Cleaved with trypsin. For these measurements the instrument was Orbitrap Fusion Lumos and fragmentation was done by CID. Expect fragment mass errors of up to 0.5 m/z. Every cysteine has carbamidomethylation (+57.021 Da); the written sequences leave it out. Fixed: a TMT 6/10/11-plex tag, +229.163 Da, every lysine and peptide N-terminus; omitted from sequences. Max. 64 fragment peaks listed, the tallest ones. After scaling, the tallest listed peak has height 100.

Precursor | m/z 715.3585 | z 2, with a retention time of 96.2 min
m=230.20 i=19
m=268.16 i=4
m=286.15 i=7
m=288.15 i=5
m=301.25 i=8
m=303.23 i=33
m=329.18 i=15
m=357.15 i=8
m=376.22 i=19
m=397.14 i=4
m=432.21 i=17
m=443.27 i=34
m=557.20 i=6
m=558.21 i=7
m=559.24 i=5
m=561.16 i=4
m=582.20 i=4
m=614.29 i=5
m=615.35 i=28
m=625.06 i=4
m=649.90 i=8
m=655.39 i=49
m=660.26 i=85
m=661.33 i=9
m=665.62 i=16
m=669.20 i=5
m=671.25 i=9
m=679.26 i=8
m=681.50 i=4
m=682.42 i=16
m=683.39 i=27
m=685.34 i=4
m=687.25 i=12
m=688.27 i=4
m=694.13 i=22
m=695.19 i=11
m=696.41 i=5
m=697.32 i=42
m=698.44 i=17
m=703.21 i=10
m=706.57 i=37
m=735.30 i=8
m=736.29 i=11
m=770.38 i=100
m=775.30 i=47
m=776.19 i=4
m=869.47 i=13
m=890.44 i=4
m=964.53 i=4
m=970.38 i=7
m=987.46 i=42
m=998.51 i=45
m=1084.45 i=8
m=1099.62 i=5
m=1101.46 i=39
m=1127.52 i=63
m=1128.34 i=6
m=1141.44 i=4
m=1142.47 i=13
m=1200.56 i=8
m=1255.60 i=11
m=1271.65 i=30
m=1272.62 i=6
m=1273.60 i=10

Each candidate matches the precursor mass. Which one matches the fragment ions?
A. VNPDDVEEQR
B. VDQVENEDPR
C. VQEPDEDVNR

Choose A, VNPDDVEEQR.

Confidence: 0.99
Peaks accounted for: 303.23 [y2] | 432.21 [y3] | 561.16 [y4] | 660.26 [y5] | 775.30 [y6] | 890.44 [y7] | 987.46 [y8] | 1101.46 [y9] | 329.18 [b1] | 443.27 [b2] | 655.39 [b4] | 770.38 [b5] | 869.47 [b6] | 998.51 [b7] | 1127.52 [b8] | 1255.60 [b9] | 286.15 [y2-NH3] | 970.38 [y8-NH3] | 1084.45 [y9-NH3] | 301.25 [a1] | 1099.62 [a8] | 706.57 [precursor-H2O++] | 661.33 [y5 iso1] | 776.19 [y6 iso1] | 1128.34 [b8 iso1]